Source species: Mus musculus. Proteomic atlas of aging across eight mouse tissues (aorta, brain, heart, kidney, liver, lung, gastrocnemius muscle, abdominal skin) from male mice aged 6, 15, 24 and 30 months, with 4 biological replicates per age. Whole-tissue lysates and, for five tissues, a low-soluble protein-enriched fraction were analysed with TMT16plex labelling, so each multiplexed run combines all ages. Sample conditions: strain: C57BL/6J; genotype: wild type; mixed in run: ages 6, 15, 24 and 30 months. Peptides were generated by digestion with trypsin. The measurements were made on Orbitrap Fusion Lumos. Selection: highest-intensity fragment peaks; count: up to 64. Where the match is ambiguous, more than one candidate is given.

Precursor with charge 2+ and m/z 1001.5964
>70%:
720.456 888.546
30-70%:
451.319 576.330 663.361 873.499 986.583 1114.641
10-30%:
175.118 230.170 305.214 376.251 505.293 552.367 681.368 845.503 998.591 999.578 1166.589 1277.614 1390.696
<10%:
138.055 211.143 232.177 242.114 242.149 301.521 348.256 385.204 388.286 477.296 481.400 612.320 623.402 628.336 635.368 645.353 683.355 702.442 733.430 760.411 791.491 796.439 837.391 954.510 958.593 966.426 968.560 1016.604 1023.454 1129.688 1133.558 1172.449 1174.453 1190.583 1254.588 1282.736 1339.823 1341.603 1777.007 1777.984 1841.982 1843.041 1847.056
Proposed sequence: [TMTpro]-AEASPIIQPAPATK[TMTpro]
Probability: 99%
Chemical formula: C78[13C]14H154N18[15N]4O26; Explained intensity: 72%; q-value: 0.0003; Species: Mus musculus
Annotated peaks:
y1	451.319
y2	552.367
y3	623.402
y4	720.456
y5	791.491
y6	888.546
y7	1016.604
y8	1129.688
y10	1339.823
b1	376.251
b2	505.293
b3	576.330
b4	663.361
b5	760.411
b6	873.499
b7	986.583
b8	1114.641
b10	1282.736
y4-18	702.442
y7-18	998.591
y7-17	999.578
b4-18	645.353
a1	348.256
a2	477.296
a4	635.368
a6	845.503
a7	958.593
int(PI)	211.143
int(IQ)	242.149
cleaved tag	305.214